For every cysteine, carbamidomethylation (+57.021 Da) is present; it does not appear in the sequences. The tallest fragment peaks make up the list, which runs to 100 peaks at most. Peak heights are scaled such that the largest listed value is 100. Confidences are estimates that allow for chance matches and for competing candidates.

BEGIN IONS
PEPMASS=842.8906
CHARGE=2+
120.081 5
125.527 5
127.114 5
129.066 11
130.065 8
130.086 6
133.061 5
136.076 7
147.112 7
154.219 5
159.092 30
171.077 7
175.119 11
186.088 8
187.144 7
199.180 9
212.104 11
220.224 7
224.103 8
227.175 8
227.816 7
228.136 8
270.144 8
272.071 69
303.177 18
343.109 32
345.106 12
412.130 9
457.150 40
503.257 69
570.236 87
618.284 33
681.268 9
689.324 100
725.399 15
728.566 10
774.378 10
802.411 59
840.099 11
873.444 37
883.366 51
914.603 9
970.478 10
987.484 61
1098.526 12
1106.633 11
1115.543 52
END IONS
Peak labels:
175.12,y1 +R
303.18,y2 +Q
503.26,y4 +AE
618.28,y5 +D
689.32,y6 +A
802.41,y7 +I
873.44,y8 +A
987.48,y9 +N
1115.54,y10 +Q
272.07,b2 +[Ammonia-loss]-QC
343.11,b3 +A
457.15,b4 +N
570.24,b5 +L
883.37,b8 +QNA
1098.53,y10-NH3
681.27,b6-NH3
186.09,internal AN
228.14,internal NL
ID: [Ammonia-loss]-QCANLQNAIADAEQR (0.99)
Calculated mass: 1683.7635 Da
Precursor error: +1.9 ppm
Explained intensity: 74%
Bond coverage: 12 of 14
Observed mass: 1683.767 Da
Residues whose order the peaks leave open: Q1-C2, A12-E13

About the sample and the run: The study tests whether label-free auto-cathodoluminescence scanning electron microscopy can distinguish the molecular composition of isolated extracellular matrix gels, using mass spectrometry proteomics as confirmation. Gels analysed include bovine collagen, rat-tail collagen laminated with human fibrin, and rat collagen gels remodelled by primary human smooth muscle cells for 2 or 4 weeks and then decellularized. Acquisition was done on Q Exactive.